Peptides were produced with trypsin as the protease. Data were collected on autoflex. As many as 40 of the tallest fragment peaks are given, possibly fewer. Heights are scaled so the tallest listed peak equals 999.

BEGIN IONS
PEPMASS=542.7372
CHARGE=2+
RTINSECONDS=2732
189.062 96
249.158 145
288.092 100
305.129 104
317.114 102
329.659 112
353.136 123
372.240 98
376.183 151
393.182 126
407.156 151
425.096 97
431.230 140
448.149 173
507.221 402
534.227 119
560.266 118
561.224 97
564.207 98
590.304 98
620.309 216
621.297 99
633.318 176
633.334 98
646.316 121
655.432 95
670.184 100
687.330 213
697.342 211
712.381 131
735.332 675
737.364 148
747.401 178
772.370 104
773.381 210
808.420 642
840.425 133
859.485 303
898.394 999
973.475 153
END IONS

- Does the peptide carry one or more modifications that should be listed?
  No, nothing to report.

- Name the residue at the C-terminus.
  Lysine [K].

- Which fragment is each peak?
  898.394 -> y7 | 735.332 -> y6 | 507.221 -> y4 | 620.309 -> y5 | 376.183 -> y3 | 534.227 -> parent-NH3 2+

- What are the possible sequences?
  WYDLMDNK
Assignment confidence: secure, 99%
Could also be: -